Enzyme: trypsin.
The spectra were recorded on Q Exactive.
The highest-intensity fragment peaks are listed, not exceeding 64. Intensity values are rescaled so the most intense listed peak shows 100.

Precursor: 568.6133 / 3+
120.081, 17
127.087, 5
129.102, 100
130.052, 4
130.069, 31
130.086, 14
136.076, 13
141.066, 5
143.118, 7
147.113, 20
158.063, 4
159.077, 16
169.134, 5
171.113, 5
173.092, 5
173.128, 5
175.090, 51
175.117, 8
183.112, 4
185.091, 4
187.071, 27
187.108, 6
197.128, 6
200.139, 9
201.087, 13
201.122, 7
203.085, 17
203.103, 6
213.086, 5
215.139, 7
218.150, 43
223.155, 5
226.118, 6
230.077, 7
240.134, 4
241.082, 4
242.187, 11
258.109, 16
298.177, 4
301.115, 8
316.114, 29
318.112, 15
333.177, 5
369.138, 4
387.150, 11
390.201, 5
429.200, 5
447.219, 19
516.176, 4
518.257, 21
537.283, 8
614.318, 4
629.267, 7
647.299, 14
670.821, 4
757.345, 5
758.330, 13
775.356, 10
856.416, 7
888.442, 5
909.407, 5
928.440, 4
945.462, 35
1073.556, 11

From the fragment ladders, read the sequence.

With a charge of 3+, the precursor at m/z 568.6133 amounts to 1702.818 Da as a neutral molecule.

y ladder, starting at 19.018 for water plus a proton, read from the C-terminus:
y1 147.113: +128.095 = K
y2 218.150: +71.037 = A
y3 333.177: +115.027 = D
y4 390.201: +57.024 = G
y5 447.219: +57.018 = G
y6 518.257: +71.038 = A
y7 647.299: +129.042 = E
y8 775.356: +128.057 = Q
y9 888.442: +113.086 = L/I
y10 945.462: +57.020 = G
y11 1073.556: +128.094 = K
From the last y ion to the intact peptide (MH+): 630.27 = a gap, not read here

b ladder, starting at 1.007 for a proton, read from the N-terminus:
b2 203.085: +202.078 = a mass that would fit A + M, or C + V, or D + S, or T + T
b3 318.112: +115.027 = D

Joining the ladders at b 318.112 and y 1073.556: 313.16 = a gap, not read here

That gives [gap 202.078]D[gap 313.16]KGLQEAGGDAK; these steps do not settle the rest. Leu and Ile weigh the same, so both are written L.

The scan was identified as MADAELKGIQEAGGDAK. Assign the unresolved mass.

MA accounts for the 202.078 gap (calc. 202.078).
AEL accounts for the 313.16 gap (calc. 313.164).
The whole peptide comes to 1702.820 Da, against 1702.818 measured.

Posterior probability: 99%
Fragment matches: 129.102 [y1-H2O]; 175.090 [a2]; 218.150 [y2]; 945.462 [y10]; 316.114 [internal DAE]; 187.071 [internal AD]; 518.257 [y6]; 147.113 [y1]; 447.219 [y5]; 203.085 [b2]; 159.077 [internal AD-CO]; 258.109 [internal QE]; 318.112 [b3]; 647.299 [y7]; 130.086 [y1-NH3]; 758.330 [y8-NH3]; 201.087 [internal AE]; 242.187 [internal LK]; 1073.556 [y11]; 387.150 [internal ADAE]; 775.356 [y8]; 200.139 [y2-H2O]; 537.283 [y11++]; 301.115 [internal AGGD]; 201.122 [y2-NH3]; 143.118 [internal GI-CO]; 230.077 [internal GGD]; 757.345 [y8-H2O]; 429.200 [internal DAEL]; 390.201 [y4]; 173.092 [internal AE-CO]; 888.442 [y9]; 333.177 [y3]; 171.113 [internal GI]; 928.440 [y10-NH3]